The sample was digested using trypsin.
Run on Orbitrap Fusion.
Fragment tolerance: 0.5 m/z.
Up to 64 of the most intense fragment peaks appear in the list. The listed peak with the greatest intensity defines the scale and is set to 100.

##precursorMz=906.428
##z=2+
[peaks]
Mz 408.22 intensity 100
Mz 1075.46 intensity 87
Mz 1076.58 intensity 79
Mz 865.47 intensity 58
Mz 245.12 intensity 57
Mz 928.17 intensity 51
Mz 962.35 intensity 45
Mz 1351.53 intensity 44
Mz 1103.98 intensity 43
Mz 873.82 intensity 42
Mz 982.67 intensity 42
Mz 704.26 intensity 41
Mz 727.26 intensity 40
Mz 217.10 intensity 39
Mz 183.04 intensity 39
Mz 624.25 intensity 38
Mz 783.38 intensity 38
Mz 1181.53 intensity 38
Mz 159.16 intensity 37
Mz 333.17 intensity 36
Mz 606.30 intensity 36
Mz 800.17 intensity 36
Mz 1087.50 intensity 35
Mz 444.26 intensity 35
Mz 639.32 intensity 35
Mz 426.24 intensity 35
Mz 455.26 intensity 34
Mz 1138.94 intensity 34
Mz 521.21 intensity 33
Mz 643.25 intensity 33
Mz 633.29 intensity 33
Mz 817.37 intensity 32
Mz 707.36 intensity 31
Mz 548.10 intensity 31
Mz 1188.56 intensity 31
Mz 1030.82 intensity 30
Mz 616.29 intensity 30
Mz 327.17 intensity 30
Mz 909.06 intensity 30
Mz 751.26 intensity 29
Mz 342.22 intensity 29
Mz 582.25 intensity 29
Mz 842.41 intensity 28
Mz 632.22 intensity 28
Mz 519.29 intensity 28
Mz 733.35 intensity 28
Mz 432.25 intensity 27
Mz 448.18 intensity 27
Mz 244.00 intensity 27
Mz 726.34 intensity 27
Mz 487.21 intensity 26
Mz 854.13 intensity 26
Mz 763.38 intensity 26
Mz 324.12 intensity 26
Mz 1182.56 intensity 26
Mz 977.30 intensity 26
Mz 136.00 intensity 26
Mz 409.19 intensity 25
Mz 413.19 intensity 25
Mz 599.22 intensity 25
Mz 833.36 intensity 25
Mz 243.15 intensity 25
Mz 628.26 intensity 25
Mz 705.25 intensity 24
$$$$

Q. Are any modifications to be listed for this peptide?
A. No modification to report.

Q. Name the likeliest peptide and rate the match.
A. DTPFYIIEENQEWK (99%)

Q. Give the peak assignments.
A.
* 333.17 = y2
* 704.26 = y5
* 833.36 = y6
* 962.35 = y7
* 1075.46 = y8
* 1188.56 = y9
* 1351.53 = y10
* 217.10 = b2
* 624.25 = b5
* 606.30 = b5-H2O
* 136.00 = immonium Y
* 159.16 = immonium W
* 705.25 = y5 M+1

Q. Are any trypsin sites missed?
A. Zero.

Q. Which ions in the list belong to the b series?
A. b2 and b5.

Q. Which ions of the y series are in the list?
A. y2, y5, y6, y7, y8, y9 and y10.